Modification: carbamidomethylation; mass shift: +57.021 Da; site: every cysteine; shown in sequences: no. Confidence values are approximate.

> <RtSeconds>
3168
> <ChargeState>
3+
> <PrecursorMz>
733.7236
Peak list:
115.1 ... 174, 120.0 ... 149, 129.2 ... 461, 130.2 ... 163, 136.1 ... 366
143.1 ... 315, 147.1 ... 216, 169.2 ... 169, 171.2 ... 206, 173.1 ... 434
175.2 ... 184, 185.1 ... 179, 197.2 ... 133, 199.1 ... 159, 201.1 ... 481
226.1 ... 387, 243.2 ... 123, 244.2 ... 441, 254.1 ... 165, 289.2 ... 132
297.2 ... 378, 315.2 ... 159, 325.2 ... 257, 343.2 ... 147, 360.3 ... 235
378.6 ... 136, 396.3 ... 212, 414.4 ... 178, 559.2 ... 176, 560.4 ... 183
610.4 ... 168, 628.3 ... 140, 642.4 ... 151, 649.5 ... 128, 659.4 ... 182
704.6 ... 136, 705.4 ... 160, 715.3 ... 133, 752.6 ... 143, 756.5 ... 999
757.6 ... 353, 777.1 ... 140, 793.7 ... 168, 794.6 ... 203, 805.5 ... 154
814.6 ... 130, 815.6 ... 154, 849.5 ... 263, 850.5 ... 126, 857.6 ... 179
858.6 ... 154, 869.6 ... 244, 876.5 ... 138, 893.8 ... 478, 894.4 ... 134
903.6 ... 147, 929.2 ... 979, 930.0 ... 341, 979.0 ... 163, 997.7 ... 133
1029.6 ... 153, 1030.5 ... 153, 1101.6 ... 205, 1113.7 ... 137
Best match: AATVAAQCQWDKIPVSINVK - confident
Mods: only the fixed ones | Chemical formula: C97H159N27O29S | Error: -1.3 ppm | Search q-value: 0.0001 | From protein: CSC1-like protein ERD4 (A0A913XBP6) | Measured neutral mass: 2198.149 Da
Identified fragments: [(147.1, "y1"), (360.3, "y3"), (560.4, "y5"), (659.4, "y6"), (756.5, "y7"), (869.6, "y8"), (997.7, "y9"), (893.8, "y15²⁺"), (929.2, "y16²⁺"), (143.1, "b2"), (244.2, "b3"), (343.2, "b4"), (414.4, "b5"), (129.2, "y1-H2O"), (642.4, "y6-NH3"), (226.1, "b3-H2O"), (325.2, "b4-H2O"), (396.3, "b5-H2O"), (115.1, "a2"), (315.2, "a4"), (757.6, "y7 iso1")]

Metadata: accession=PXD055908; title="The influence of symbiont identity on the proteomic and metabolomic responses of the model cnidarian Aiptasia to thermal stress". The specimen is from Exaiptasia diaphana. Sample conditions: material: host tissue fraction (symbionts removed). Digestion protease: trypsin. The peptide ions were fragmented by HCD; the mass spectrometer was Orbitrap Fusion Lumos. The fragment scans are low resolution (about ±0.5 m/z).